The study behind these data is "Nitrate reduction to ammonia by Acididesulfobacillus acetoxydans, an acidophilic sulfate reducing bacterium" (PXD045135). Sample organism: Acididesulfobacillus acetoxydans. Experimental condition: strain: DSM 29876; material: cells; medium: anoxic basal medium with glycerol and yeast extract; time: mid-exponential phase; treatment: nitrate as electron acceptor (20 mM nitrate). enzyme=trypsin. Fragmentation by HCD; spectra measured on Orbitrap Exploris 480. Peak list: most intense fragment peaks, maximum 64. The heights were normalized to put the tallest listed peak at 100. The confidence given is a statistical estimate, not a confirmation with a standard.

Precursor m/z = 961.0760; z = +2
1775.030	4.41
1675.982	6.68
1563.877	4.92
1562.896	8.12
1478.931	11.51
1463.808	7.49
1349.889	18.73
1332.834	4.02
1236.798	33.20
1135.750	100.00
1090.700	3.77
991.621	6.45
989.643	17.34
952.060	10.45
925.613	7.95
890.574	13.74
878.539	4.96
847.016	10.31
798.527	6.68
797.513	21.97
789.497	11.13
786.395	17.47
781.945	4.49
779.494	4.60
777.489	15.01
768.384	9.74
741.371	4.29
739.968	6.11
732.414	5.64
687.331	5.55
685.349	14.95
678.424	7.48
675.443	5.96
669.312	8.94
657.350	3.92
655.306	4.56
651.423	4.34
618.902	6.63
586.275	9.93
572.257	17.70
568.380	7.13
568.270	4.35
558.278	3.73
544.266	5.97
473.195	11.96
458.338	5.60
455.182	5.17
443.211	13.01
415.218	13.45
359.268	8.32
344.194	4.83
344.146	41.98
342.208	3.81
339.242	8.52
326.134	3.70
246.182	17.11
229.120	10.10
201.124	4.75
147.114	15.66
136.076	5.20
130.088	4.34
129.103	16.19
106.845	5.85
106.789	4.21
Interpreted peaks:
147.114 y1
246.182 y2
359.268 y3
458.338 y4
797.513 y7
925.613 y8
1135.750 y10
568.380 y10++
1236.798 y11
618.902 y11++
1349.889 y12
675.443 y12++
1478.931 y13
739.968 y13++
789.497 y14++
847.016 y15++
229.120 b2
344.146 b3
443.211 b4
572.257 b5
685.349 b6
786.395 b7
1463.808 b13
732.414 b13++
1562.896 b14
781.945 b14++
1675.982 b15
1775.030 b16
129.103 y1-H2O
130.088 y1-NH3
326.134 b3-H2O
768.384 b7-H2O
201.124 a2
415.218 a4
544.266 a5
657.350 a6
952.060 precursor-H2O++
339.242 internal-PLK
678.424 internal-PLKPLE
Candidates: {"VEDVELTPLKPLEVLVK": "99%"}
PTMs: none
Precursor mass error: +9.9 ppm
Intensity explained: 76%
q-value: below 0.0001
Organism: Acididesulfobacillus acetoxydans
Observed mass: 1920.137 Da